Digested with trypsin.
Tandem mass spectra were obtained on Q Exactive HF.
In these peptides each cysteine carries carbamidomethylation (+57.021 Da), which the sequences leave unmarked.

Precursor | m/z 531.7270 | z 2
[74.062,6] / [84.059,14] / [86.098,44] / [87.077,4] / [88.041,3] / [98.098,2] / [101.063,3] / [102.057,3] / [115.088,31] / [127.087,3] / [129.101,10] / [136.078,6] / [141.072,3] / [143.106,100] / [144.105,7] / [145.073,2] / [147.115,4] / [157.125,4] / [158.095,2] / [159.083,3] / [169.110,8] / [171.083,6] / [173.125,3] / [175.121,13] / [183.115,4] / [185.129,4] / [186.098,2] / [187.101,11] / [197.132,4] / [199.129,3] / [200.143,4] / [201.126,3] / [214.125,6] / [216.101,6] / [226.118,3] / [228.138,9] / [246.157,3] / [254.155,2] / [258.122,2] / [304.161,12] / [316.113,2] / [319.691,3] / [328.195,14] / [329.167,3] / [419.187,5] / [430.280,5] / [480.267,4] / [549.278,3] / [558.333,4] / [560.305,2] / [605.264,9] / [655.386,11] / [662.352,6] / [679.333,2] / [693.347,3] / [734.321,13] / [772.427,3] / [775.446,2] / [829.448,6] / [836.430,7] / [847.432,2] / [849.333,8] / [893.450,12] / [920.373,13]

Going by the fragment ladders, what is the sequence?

Precursor m/z = 531.7270, charge = 2+, neutral mass = 1061.439 Da.

y series, reading in from the C-terminus, initial value water plus a proton (19.018):
y1 175.121: +156.103 = R
y2 304.161: +129.040 = E
y3 419.187: +115.026 = D
y4 605.264: +186.077 = W
y5 734.321: +129.057 = E
y6 849.333: +115.012 = D
y7 920.373: +71.040 = A
Whole peptide (MH+) minus the last y ion: 142.07 = possibly A + A

Putting the steps together: [142.07 Da]ADEWDER. This is not a full sequence.

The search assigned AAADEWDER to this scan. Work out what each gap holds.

142.07: AA, 142.074 by calculation
Peptide mass: 1061.441 Da (calculated).

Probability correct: 0.99
Peak labels: 115.088 (a2) | 158.095 (y1-NH3) | 175.121 (y1) | 304.161 (y2) | 316.113 (internal-ADE) | 419.187 (y3) | 605.264 (y4) | 734.321 (y5) | 849.333 (y6) | 920.373 (y7)